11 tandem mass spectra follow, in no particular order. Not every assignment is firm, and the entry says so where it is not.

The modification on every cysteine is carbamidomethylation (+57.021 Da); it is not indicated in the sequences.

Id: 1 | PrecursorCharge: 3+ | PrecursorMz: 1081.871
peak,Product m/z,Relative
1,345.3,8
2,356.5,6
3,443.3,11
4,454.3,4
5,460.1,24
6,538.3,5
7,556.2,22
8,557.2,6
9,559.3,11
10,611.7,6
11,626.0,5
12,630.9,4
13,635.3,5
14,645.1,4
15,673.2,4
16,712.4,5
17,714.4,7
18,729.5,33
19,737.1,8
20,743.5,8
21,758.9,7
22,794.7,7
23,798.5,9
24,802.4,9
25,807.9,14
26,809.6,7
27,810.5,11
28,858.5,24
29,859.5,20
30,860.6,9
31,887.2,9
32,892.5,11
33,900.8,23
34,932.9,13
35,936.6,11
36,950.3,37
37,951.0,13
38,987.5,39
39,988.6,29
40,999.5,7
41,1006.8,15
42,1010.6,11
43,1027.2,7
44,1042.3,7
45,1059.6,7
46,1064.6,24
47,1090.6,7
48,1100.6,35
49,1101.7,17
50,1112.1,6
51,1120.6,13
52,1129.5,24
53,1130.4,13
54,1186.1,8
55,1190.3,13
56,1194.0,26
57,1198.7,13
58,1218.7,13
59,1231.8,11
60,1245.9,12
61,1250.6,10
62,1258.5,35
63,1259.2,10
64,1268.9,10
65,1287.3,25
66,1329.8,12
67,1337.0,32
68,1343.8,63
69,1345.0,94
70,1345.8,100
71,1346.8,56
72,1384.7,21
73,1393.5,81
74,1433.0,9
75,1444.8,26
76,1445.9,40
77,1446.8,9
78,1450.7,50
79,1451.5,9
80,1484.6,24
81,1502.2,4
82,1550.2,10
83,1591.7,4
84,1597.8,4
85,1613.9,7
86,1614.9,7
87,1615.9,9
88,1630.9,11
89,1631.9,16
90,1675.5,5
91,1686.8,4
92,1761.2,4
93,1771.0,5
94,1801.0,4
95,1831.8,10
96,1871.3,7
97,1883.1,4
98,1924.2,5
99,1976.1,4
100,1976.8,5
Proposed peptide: LKNAEPGVGFNAATNEWVNMLEEGIVDPTK
Estimated confidence: 99%
Other candidates: none found
Modified residues: none | Bond coverage: 15 of 29 | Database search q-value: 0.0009 | Species: Staphylococcus aureus
Labelled peaks:
y12	1345.8
y25^2	1345.0
y12 iso1	1346.8
y9	987.5
b18^2	950.3
b23^2	1258.5
y10	1100.6
y7	729.5
y9 iso1	988.6
b22^2	1194.0
y13	1444.8
b15	1484.6
y8	858.5
b21^2	1129.5
y4	460.1
b17^2	900.8
b5	556.2
y10 iso1	1101.7
b16^2	807.9
b12	1198.7
y5	559.3
y14	1630.9
y11	1231.8
y4-NH3	443.3
b16-H2O^2	798.5
y3	345.3
b8	809.6
b5 iso1	557.2
b5-H2O	538.3
y7-NH3	712.4

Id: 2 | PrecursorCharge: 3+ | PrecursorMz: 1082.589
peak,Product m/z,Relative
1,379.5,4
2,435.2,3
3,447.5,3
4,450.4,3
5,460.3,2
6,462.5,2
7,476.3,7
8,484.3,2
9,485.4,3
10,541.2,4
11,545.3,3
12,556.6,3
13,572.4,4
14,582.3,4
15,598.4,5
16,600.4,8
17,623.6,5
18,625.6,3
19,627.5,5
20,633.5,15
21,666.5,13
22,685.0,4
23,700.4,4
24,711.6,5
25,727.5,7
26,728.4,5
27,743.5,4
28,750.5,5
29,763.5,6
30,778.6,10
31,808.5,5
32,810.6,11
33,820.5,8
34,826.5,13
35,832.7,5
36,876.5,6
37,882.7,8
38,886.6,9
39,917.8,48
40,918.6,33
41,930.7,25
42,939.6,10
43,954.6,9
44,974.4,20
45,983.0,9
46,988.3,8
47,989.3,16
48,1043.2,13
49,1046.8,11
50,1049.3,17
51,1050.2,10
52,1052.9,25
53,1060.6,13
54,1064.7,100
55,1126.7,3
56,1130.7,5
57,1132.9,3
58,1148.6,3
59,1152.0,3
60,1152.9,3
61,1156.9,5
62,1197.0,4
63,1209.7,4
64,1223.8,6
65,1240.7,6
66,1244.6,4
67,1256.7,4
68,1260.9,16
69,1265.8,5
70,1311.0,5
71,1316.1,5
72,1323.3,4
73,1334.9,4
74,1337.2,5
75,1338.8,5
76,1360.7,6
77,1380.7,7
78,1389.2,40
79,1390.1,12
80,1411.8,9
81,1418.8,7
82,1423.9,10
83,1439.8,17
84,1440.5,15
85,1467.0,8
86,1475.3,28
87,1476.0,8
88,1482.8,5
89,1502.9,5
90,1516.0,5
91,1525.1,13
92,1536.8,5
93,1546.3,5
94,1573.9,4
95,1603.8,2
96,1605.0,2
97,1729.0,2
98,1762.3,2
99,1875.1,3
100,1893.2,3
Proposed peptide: none found

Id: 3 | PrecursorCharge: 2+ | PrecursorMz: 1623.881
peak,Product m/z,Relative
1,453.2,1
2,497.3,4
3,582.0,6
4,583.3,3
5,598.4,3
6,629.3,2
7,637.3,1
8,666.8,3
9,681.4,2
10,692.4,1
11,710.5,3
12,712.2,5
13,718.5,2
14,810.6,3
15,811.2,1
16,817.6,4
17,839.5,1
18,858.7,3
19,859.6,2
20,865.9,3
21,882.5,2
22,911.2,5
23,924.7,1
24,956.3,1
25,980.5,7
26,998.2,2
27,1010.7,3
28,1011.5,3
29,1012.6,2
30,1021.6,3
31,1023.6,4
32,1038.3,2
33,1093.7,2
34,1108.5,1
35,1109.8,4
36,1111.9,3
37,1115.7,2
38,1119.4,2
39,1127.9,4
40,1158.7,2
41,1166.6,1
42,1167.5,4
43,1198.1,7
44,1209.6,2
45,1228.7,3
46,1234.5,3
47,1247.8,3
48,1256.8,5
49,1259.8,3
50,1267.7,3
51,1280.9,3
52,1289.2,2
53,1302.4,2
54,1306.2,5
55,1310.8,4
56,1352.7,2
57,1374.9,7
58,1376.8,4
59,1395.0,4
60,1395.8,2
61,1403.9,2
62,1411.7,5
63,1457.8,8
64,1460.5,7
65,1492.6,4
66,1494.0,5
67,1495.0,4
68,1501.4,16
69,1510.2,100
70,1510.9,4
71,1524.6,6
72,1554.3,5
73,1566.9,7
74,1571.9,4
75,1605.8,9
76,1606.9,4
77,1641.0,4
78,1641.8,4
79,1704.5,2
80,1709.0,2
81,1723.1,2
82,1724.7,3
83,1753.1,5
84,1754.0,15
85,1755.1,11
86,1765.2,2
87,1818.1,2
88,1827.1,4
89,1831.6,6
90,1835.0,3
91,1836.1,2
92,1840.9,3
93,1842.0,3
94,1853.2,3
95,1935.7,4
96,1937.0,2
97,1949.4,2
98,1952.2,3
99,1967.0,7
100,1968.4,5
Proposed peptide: [Acetyl]-M[Oxidation]NIGYIFTNVAGGPIDLNKINNIIKGGTIK
Estimated confidence: 35%
Other candidates: something else (prob. 65%)
Labelled peaks:
y16	1754.0
y16 iso1	1755.1
b8-H2O	980.5
y15	1641.0
b17	1835.0
b17 iso1	1836.1
b5	637.3

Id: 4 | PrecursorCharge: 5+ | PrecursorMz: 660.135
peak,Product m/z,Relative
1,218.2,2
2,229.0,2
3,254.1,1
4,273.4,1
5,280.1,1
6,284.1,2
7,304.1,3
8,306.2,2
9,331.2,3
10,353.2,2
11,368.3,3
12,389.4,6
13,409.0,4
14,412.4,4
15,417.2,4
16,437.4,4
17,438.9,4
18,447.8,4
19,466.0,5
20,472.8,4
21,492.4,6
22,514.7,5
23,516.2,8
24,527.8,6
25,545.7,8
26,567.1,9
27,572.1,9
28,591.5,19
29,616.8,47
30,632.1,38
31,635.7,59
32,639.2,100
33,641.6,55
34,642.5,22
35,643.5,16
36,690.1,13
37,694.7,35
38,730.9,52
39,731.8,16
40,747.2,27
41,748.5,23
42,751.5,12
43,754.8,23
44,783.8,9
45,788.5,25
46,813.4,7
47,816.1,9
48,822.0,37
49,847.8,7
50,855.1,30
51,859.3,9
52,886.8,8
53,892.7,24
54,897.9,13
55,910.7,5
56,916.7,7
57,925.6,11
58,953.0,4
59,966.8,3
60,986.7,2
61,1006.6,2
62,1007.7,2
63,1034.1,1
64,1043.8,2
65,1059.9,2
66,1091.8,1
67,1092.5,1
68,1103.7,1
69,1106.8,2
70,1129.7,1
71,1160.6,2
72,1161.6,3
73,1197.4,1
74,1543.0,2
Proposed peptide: unidentified

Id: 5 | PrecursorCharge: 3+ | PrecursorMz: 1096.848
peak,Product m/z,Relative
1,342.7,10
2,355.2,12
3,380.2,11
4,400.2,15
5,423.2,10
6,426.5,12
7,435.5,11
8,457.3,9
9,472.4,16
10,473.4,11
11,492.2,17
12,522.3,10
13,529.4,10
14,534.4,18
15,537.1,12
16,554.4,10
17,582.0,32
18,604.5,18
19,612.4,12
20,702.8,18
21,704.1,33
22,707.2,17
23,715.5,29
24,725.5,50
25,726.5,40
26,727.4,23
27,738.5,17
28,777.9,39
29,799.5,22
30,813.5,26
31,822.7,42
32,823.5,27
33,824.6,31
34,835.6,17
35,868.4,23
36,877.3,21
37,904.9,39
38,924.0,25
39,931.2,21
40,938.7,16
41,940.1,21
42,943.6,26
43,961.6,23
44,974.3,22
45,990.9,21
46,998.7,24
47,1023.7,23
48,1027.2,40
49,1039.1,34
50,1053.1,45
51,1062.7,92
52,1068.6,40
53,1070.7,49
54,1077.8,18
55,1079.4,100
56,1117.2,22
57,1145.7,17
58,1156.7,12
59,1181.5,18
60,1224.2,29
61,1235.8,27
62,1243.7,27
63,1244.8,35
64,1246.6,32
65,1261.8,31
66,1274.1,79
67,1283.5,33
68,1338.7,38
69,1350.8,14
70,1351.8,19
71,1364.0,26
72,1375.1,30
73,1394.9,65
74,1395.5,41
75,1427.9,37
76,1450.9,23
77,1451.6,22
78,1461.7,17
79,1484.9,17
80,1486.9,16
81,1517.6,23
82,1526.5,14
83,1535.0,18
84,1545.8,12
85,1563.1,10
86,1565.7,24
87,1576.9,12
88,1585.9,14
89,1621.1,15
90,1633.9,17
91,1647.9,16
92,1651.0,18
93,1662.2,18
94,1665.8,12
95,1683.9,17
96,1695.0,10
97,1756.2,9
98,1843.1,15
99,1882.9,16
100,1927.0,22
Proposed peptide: unidentified

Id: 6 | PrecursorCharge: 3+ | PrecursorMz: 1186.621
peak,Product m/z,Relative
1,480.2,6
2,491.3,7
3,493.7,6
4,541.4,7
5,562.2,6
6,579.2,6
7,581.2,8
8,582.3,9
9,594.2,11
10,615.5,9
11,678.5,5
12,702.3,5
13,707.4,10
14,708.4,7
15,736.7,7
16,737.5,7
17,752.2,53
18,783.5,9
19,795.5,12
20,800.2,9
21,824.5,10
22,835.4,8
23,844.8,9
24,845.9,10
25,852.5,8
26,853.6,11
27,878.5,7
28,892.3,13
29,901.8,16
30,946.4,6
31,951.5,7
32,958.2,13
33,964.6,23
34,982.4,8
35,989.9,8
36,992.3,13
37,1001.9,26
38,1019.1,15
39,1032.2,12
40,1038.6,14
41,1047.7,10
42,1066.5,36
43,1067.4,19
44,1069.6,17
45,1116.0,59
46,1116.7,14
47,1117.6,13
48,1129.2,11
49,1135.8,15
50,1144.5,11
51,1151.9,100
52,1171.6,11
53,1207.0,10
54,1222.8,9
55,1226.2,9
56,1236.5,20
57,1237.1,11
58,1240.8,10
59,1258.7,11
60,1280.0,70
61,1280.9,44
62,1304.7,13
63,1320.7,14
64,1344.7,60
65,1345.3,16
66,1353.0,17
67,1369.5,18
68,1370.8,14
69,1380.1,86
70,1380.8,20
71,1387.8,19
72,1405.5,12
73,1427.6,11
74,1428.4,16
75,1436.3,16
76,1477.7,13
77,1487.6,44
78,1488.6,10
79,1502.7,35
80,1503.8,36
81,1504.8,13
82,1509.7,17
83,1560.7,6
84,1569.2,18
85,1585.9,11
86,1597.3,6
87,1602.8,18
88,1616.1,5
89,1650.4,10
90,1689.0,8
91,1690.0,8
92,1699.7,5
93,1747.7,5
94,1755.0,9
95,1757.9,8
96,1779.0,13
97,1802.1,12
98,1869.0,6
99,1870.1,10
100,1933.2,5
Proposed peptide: none found

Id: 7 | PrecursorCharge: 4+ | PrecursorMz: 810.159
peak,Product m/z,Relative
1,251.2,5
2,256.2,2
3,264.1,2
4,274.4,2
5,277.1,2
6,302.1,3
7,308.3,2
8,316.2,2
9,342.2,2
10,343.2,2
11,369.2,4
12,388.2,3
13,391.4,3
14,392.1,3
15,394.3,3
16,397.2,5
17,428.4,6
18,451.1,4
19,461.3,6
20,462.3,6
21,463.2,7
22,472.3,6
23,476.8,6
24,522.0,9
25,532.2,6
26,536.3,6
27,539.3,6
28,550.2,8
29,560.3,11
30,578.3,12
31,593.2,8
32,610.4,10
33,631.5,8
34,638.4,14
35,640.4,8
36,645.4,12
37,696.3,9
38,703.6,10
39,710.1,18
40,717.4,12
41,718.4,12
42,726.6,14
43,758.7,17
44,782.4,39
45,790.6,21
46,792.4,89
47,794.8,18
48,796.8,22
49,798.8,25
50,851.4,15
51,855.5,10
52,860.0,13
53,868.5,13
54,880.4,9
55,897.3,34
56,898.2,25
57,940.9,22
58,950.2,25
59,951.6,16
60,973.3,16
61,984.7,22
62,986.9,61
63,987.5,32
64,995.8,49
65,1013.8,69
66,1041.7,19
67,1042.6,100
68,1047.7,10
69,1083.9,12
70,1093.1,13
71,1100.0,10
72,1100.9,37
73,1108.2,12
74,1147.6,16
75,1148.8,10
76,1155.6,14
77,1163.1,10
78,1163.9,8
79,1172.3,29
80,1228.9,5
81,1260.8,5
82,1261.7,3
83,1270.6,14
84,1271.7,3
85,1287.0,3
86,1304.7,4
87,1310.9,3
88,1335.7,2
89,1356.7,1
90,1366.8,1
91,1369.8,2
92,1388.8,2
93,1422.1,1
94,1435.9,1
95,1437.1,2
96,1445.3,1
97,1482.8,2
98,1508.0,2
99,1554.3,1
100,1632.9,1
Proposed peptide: no confident match

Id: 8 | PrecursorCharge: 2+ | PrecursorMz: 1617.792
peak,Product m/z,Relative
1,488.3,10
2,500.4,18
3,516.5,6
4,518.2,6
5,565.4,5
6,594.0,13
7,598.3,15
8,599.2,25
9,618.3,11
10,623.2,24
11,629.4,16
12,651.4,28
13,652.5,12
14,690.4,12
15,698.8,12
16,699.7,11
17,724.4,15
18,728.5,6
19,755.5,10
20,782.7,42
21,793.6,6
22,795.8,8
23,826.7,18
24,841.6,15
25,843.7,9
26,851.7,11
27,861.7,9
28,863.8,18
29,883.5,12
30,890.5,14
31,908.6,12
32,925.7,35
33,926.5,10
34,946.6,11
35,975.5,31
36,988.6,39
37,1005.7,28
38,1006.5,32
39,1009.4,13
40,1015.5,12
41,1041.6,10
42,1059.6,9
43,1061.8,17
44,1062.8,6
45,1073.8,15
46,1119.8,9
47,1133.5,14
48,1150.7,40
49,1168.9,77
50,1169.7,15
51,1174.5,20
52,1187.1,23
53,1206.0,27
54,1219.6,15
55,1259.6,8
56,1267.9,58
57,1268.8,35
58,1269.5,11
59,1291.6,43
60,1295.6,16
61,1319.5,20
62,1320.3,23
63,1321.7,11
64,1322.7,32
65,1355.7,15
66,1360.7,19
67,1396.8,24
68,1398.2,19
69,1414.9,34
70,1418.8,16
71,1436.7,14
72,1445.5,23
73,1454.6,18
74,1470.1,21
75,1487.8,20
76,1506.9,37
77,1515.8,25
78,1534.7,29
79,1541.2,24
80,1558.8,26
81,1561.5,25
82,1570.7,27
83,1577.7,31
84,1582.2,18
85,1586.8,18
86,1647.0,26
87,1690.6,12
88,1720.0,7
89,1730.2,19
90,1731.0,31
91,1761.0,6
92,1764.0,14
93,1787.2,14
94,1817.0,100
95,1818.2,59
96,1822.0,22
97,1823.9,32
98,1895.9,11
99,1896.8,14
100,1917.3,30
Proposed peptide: no confident match

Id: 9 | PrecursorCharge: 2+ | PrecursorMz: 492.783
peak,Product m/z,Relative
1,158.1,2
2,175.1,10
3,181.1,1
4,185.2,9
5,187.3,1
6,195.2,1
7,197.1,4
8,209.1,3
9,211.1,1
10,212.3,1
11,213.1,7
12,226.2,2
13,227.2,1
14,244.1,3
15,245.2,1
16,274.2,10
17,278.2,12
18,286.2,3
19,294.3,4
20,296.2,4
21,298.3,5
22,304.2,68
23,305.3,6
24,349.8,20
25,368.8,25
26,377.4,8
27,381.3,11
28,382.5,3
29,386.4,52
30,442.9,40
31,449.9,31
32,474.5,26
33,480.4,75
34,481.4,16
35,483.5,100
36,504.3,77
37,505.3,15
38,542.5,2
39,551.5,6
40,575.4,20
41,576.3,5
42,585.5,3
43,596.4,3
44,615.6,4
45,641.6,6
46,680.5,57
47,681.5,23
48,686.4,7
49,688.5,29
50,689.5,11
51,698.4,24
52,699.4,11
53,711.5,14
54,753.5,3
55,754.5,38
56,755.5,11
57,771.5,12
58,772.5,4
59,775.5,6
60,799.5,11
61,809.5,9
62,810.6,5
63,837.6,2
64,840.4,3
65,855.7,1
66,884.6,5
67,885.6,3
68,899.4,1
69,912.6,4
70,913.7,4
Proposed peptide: no reliable match

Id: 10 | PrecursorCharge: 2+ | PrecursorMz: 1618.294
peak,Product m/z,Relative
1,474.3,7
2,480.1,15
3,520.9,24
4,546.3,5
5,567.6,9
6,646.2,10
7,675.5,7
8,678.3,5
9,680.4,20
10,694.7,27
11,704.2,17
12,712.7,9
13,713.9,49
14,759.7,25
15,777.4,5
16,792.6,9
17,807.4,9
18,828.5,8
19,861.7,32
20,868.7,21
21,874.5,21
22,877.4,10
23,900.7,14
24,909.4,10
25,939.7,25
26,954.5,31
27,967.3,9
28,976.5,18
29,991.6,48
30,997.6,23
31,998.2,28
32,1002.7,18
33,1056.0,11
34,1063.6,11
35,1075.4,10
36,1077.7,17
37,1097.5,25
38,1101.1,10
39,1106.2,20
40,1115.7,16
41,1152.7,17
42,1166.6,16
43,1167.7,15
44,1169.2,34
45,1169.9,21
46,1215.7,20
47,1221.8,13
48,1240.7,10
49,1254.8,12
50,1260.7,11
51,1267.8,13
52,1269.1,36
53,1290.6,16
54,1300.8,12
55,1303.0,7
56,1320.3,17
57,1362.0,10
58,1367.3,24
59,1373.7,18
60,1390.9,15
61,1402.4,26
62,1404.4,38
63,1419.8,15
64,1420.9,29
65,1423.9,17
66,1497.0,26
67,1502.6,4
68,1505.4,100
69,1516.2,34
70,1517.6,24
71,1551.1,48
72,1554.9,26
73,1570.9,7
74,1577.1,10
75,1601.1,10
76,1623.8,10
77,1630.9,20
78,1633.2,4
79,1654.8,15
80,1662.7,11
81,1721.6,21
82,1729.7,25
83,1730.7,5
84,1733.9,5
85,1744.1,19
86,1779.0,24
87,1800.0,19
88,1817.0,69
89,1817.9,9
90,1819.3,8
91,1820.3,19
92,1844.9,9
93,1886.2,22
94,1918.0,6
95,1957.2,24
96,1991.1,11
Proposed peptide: no reliable match

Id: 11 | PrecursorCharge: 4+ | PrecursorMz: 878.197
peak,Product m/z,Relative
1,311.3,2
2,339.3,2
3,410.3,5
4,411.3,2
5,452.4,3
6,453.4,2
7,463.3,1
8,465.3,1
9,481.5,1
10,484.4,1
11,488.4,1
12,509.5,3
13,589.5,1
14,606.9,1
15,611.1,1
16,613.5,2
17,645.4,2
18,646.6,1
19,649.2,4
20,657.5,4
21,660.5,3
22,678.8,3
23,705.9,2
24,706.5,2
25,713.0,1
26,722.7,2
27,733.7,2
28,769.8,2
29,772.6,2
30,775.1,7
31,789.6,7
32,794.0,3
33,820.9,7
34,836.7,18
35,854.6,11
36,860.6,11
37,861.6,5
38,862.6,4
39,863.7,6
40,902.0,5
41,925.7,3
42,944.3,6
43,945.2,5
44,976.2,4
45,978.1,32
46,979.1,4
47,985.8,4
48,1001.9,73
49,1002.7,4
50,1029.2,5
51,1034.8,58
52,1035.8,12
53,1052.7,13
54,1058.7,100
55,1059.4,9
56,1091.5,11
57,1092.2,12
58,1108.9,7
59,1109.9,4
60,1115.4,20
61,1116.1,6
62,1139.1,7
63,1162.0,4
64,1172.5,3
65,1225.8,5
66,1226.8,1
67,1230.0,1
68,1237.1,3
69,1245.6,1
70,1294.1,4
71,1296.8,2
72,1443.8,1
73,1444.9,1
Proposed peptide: not identified

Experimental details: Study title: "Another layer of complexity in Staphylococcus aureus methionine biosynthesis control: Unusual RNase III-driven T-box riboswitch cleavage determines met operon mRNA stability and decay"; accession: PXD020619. organism=Staphylococcus aureus subsp. aureus str. Newman. The protease used was trypsin. Fragment m/z values are accurate only to about 0.5.